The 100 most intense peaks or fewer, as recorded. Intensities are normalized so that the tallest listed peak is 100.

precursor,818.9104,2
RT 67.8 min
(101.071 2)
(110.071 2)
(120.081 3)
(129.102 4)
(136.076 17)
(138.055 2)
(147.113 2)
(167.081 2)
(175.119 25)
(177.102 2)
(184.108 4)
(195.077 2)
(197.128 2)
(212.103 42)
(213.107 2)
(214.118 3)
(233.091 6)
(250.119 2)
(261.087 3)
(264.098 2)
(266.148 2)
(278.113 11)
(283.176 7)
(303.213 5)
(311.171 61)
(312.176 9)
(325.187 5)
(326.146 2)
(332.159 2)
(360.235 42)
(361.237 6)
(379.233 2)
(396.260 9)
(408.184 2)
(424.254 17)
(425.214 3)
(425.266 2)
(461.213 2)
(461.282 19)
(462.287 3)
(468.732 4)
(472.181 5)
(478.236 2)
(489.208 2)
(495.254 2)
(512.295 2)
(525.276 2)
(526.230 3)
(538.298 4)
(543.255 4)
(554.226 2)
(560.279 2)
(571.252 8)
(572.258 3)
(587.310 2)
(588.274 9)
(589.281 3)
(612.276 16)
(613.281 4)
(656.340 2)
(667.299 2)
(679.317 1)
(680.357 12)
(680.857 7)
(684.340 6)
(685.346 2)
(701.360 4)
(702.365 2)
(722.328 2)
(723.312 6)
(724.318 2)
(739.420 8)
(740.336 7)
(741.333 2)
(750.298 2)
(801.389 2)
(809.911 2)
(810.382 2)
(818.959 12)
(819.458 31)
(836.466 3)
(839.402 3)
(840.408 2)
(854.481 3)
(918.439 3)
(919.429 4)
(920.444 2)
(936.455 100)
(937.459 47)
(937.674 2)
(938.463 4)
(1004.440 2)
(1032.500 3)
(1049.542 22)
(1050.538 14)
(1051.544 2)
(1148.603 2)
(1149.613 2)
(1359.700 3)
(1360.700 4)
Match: YNPNVLPVQC(triox)TGKR - 90%
Formula: C69H113N21O23S
Calculated monoisotopic mass: 1635.8039 Da
Mass error: +1.4 ppm
Matched intensity: 80%
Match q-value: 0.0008
Protein: Sodium/potassium-transporting ATPase subunit beta-1 (Atp1b1, P14094)
Location: 205-218
Taxon: Mus musculus
Precursor neutral mass: 1635.806 Da
Residues the ladder does not order: Y1-N2, P3-N4
Peak labels: 101.071 Q immonium, 136.076 Y immonium, 175.119 y1, 184.108 int. NP-CO, 197.128 int. PV, 212.103 int. NP, 213.107 int. NP 13C, 214.118 int. NV, 250.119 a2, 261.087 b2-NH3, 278.113 b2, 303.213 y2, 311.171 int. PNV, 312.176 int. PNV 13C, 325.187 int. PVQ, 326.146 int. NPN, 360.235 y3, 361.237 y3 13C, 424.254 int. PNVL, 425.214 int. NPNV, 461.213 a4, 461.282 y4, 462.287 y4 13C, 468.732 y8 2+, 472.181 b4-NH3, 489.208 b4, 525.276 y9 2+, 560.279 a5, 571.252 b5-NH3, 572.258 b5-NH3 13C, 588.274 b5, 589.281 b5 13C, 612.276 y5, 613.281 y5 13C, 680.357 y12 2+, 680.857 y12 2+ 13C, 684.340 b6-NH3, 685.346 b6-NH3 13C, 701.360 b6, 702.365 b6 13C, 722.328 y6-H2O, 723.312 y6-NH3, 724.318 y6-NH3 13C, 740.336 y6, 741.333 y6 13C, 839.402 y7, 840.408 y7 13C, 918.439 y8-H2O, 919.429 y8-NH3, 936.455 y8, 937.459 y8 13C, 938.463 y8 13C2, 1049.542 y9, 1050.538 y9 13C, 1051.544 y9 13C2, 1148.603 y10, 1149.613 y10 13C, 1359.700 y12, 1360.700 y12 13C

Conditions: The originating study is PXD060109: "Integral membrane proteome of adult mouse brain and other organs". This sample is of Mus musculus origin. Recorded for this sample: genotype: wild type; material: bladder; extract: integral membrane fraction (carbonate-extracted); time: adult. The digest was prepared with trypsin.